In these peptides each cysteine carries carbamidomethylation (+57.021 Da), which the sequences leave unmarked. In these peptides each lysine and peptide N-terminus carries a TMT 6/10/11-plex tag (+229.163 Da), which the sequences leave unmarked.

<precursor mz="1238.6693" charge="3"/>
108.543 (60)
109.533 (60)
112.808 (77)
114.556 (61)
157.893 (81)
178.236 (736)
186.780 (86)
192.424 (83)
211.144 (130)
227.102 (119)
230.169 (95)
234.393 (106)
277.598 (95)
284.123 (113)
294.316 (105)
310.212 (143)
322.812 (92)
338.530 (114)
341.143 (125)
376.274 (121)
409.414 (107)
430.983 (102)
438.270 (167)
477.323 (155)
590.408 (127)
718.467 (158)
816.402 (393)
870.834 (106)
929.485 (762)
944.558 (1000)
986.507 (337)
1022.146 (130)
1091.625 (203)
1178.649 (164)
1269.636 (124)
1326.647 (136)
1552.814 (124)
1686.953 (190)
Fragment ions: 211.144 = internal PL | 227.102 = internal PE | 230.169 = whole tag | 284.123 = internal GPE | 310.212 = internal VPL | 341.143 = internal GPEG | 376.274 = y1 | 438.270 = internal PLVQ | 477.323 = y2 | 590.408 = y3 | 718.467 = y5 | 816.402 = b5 | 929.485 = b6 | 944.558 = y7 | 986.507 = b7 | 1091.625 = y8 | 1178.649 = y9 | 1269.636 = b10 | 1326.647 = b11 | 1552.814 = b13 | 1686.953 = y14
Plausible peptides:
1. QESNQIGPEGGILSSTTVPLVQASFPEGALTK	high, 90%
PTMs: only the fixed ones
Calculated monoisotopic mass: 3712.9929 Da
Precursor mass error: -1.8 ppm
Matched intensity: 69%
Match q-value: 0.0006
Source protein: Ankyrin 3 (ANK3, A0ABI7YPN3)
Position in protein: 1152-1183
Observed mass: 3712.986 Da

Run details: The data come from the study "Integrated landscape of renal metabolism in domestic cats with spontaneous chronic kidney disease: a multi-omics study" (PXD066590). Biological source: Felis catus. Conditions of this sample: material: kidney cortex. The protease here was trypsin. The data come from Orbitrap Fusion Lumos.